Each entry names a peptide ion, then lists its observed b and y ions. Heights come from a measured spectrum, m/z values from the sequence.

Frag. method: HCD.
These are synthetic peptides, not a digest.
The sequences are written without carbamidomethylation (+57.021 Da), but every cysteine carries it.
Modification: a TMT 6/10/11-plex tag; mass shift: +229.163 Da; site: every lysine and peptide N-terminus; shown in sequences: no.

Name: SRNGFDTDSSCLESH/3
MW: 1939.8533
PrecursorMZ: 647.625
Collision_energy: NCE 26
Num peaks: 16
156.0768 639 y1
243.1088 470 y2
372.1514 50 y3
453.7352 440 b6++
485.2354 20 y4
504.2590 20 b7++
561.7725 330 b8++
605.2885 50 b9++
645.2661 20 y5
728.8198 260 b11++
785.3619 240 b12++
819.3301 70 y7
849.8832 999 b13++
893.3992 629 b14++
906.4631 20 b6
1035.4048 90 y9

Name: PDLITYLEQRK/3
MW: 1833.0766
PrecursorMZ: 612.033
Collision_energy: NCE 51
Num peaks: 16
330.7213 70 y3++
376.2757 470 y1
442.2499 999 b2
532.3768 30 y2
555.3340 569 b3
660.4354 70 y3
668.4180 250 b4
754.4377 30 y10++
769.4657 150 b5
789.4780 20 y4
902.5621 30 y5
932.5291 30 b6
1045.6132 10 b7
1065.6254 30 y6
1166.6731 70 y7
1279.7572 20 y8

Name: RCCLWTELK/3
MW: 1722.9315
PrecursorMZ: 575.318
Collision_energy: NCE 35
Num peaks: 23
193.6393 40 b1++
273.6546 160 b2++
353.6700 300 b3++
360.2287 20 y4++
376.2757 999 y1
386.2713 50 b1
410.2120 290 b4++
489.3598 909 y2
503.2516 500 b5++
546.3019 110 b2
553.7755 300 b6++
618.2968 609 b7++
618.4024 679 y3
674.8388 140 b8++
706.3326 50 b3
719.4501 899 y4
819.4167 140 b4
905.5294 180 y5
1005.4960 60 b5
1018.6135 40 y6
1178.6440 20 y7
1235.5863 60 b7
1348.6703 30 b8

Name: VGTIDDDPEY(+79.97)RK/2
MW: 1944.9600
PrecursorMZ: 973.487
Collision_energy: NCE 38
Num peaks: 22
329.2386 290 b1
376.2757 230 y1
386.2601 110 b2
487.3078 210 b3
532.3768 20 y2
558.7681 30 y6++
600.3918 80 b4
616.2815 30 y7++
673.7950 10 y8++
715.4188 250 b5
775.4065 160 y3
785.8530 20 b11++
809.3716 20 y11++
830.4457 310 b6
945.4727 779 b7
1001.5019 999 y5
1116.5288 150 y6
1171.5680 50 b9
1231.5558 70 y7
1346.5826 30 y8
1560.7145 10 y10
1617.7358 30 y11

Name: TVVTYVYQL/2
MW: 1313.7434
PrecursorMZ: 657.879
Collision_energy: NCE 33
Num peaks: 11
132.1019 30 y1
260.1605 170 y2
331.2179 30 b1
423.2238 80 y3
430.2863 110 b2
529.3547 180 b3
630.4024 460 b4
793.4657 949 b5
892.5341 999 b6
1055.5974 200 b7
1183.6560 20 b8

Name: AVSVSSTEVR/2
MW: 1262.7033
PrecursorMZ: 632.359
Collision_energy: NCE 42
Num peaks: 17
175.1190 999 y1
274.1874 779 y2
301.2073 649 b1
400.2757 320 b2
403.2299 50 y3
487.3078 380 b3
504.2776 30 y4
586.3762 260 b4
591.3097 40 y5
673.4082 170 b5
678.3417 90 y6
760.4402 100 b6
777.4101 50 y7
861.4879 80 b7
864.4421 130 y8
963.5106 130 y9
990.5305 130 b8

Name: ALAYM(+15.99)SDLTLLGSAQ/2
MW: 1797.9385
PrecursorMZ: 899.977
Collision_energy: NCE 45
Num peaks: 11
147.0764 370 y1
218.1135 150 y2
301.2073 370 b1
414.2914 490 b2
485.3285 999 b3
648.3918 949 b4
795.4272 110 b5
882.4592 30 b6
997.4862 210 b7
1110.5703 20 b8
1211.6179 10 b9

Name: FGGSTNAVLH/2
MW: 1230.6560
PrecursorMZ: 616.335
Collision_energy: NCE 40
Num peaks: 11
156.0768 999 y1
269.1608 170 y2
368.2292 10 y3
377.2386 60 b1
434.2601 30 b2
491.2816 50 b3
578.3136 80 b4
679.3613 80 b5
793.4042 290 b6
864.4413 220 b7
963.5097 50 b8

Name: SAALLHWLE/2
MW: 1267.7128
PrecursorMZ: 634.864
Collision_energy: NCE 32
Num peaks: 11
261.1445 30 y2
388.2393 10 b2
411.7554 999 b6++
447.2238 40 y3
459.2765 50 b3
504.7950 410 b7++
561.3371 180 b8++
572.3605 200 b4
584.2827 50 y4
685.4446 589 b5
822.5035 150 b6